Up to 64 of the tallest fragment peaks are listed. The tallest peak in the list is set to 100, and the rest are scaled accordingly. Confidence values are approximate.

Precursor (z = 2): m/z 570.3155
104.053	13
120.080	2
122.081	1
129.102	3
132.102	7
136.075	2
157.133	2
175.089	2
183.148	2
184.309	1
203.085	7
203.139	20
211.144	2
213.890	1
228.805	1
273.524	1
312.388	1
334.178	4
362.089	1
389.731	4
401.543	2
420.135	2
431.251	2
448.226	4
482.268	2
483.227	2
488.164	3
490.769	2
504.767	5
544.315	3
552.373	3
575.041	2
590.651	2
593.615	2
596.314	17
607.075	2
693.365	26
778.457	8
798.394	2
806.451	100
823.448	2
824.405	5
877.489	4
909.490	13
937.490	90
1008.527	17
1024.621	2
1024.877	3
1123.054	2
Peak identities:
132.10  y1
203.14  y2
334.18  y3
544.32  y5
483.23  b4
596.31  b5
693.37  b6
806.45  b7
937.49  b8
1008.53  b9
504.77  b9++
778.46  a7
909.49  a8
175.09  internal MA-CO
183.15  internal LP-CO
203.09  internal MA
211.14  internal LP
482.27  internal PRDL
104.05  imm. M
Likeliest peptide: NPRDLPLMAL
P(correct): 0.99
Also possible: n/a
Modifications: none | Elemental formula: C50H86N14O14S | Calculated monoisotopic mass: 1138.6169 Da | Error: -0.4 ppm | Backbone bonds with an ion: 6 of 9 | From protein: Thymidylate synthase (TYMS, P04818) | Location: 183-192 | Protein's organism: Homo sapiens | Measured neutral mass: 1138.616 Da | Stretches of unproven order: N1-D4

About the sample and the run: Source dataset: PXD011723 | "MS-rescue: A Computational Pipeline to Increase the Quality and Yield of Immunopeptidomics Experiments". The biological material was derived from Homo sapiens. Detergent lysis, W6/32 anti-HLA class I immunoprecipitation, acid elution, reversed-phase prefractionation pooled into two fractions (odd/even), nano-UPLC-MS/MS on Orbitrap Fusion Lumos, unspecific cleavage, label-free. Sample details: strain: Jurkat; material: cells; health: T-cell acute lymphoblastic leukemia; treatment: lysis with Triton X-100; dose: 0.113% (w/v); detergent concentration: high relative to critical micelle concentration; extract: HLA class I immunoprecipitation (W6/32); fraction: pooled even fractions. Protease treatment was omitted before the peptides were measured. Data acquired on Orbitrap Fusion Lumos.